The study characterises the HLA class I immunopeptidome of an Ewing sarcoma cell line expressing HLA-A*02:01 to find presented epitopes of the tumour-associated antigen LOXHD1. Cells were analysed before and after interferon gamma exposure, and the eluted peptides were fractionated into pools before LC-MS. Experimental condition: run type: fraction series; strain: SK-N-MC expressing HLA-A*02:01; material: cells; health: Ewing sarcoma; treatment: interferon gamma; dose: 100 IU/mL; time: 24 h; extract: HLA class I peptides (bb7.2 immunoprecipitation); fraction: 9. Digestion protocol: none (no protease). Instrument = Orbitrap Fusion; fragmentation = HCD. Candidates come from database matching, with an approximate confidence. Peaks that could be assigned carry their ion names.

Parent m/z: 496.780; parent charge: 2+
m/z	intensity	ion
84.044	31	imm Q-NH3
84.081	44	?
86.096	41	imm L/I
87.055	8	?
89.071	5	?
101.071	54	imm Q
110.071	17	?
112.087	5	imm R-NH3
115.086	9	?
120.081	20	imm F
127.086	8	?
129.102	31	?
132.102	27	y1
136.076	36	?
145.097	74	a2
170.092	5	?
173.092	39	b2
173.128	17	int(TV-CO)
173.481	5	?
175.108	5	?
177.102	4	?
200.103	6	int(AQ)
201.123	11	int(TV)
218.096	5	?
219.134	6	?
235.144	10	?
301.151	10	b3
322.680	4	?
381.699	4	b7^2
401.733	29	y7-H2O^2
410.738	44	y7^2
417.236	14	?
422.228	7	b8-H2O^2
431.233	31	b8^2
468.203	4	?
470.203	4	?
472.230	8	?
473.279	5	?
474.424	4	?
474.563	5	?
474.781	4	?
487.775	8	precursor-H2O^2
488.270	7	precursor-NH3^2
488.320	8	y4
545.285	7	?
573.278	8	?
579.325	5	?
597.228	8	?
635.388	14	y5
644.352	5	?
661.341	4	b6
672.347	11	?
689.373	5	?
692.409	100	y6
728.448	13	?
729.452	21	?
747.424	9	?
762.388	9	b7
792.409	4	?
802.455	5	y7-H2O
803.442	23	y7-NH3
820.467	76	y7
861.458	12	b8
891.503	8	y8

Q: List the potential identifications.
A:
- TAQGFRTVL: 0.99

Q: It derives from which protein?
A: 2'-5'-oligoadenylate synthase 1 (OAS1, P00973), residues 251 to 259.

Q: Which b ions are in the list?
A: b2, b3, b6, b7 and b8.